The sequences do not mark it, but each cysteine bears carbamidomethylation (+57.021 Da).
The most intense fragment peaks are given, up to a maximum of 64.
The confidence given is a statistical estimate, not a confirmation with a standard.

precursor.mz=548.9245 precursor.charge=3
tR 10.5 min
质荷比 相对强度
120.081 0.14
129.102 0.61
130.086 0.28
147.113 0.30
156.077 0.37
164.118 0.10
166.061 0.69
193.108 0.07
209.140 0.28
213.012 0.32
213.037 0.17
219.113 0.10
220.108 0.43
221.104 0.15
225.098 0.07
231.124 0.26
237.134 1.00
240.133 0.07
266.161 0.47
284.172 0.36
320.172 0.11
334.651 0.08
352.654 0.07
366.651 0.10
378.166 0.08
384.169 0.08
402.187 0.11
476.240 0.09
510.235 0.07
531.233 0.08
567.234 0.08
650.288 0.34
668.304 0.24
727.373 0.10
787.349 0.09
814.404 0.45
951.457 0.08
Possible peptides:
1. VHM[Oxidation]YFHSGEEKHK [0.99]
Molecular formula: C73H105N21O21S | Monoisotopic mass: 1643.7515 Da | Mass error: +0.1 ppm | Intensity explained: 51% | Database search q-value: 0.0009 | Measured neutral mass: 1643.752 Da
Interpreted peaks: Imm-F (120.081), y1-H2O (129.102), y1-NH3 (130.086), y1 (147.113), a2 (209.140), b2 (237.134), y2-H2O (266.161), y2 (284.172), b3-CH4SO (320.172), b3 (384.169), y8++ (476.240), y6 (727.373), y7 (814.404), y8 (951.457)

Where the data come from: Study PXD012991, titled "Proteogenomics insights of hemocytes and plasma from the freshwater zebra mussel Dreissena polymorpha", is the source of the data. The sample originates from Dreissena polymorpha. Cleavage enzyme: trypsin. MS/MS acquired on Q Exactive.